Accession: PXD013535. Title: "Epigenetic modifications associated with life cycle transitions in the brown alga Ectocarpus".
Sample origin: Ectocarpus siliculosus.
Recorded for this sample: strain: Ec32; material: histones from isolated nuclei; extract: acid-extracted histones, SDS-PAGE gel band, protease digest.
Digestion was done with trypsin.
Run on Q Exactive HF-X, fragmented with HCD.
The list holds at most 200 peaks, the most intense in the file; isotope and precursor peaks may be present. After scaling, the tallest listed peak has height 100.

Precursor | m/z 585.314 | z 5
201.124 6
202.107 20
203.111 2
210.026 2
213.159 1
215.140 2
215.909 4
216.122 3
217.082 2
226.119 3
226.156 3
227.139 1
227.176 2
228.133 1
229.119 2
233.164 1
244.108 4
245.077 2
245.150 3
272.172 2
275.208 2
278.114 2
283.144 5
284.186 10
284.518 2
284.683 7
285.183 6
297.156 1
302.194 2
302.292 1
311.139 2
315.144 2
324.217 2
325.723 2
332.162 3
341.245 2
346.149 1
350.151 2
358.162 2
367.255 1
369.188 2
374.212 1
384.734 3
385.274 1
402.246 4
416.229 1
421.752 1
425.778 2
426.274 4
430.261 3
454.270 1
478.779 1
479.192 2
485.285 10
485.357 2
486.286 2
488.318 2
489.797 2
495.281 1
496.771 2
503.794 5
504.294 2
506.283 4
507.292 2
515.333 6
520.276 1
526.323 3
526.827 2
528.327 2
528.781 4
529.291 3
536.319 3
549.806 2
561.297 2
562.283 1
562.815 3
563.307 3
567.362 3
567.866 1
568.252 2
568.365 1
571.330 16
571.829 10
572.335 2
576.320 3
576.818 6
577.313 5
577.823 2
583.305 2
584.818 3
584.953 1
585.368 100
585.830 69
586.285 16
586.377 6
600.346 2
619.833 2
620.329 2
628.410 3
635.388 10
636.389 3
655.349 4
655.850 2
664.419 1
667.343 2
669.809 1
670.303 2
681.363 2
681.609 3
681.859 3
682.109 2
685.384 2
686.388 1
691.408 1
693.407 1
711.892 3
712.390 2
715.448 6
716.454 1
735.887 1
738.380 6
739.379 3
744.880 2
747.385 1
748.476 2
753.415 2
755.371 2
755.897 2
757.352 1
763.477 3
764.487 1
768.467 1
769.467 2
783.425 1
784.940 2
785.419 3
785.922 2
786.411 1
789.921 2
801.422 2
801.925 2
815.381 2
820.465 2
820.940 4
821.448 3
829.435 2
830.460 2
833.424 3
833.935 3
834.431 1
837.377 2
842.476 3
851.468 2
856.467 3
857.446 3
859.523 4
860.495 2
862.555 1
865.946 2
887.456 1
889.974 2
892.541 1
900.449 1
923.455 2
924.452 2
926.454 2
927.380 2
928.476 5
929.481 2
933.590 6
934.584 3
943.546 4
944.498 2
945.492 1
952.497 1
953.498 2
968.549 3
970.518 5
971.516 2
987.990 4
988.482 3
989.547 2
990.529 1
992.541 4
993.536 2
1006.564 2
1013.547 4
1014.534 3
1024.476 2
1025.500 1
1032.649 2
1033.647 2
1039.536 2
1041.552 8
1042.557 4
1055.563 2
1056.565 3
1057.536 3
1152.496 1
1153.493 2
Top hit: SLPKIDEITM(+15.99)LSKSELEDEIFNVKK (prob. 0.90)
Modifications: oxidation on M10 | Chemical formula: C129H216N30O44S | Monoisotopic mass: 2921.5307 Da | Intensity explained: 7% | Bonds covered: 11 of 24 | Protein's organism: Ectocarpus siliculosus | Order taken from the database: S1-L2, P3-K4, I5-E7, I8-M10, L11-S12, K13-L16, D18-E19, N22-V23
Peak annotations:
ion	m/z
b2	201.124
y2	275.208
b4	426.274
y7-H2O++	430.261
y4	488.318
y8++	496.771
y9++	561.297
b11-H2O++	620.329
y5	635.388
y5 isotope	636.389
y6	748.476
b7	783.425
y13++	789.921
y7-NH3	860.495
y15++	889.974
y8	992.541
y8 isotope	993.536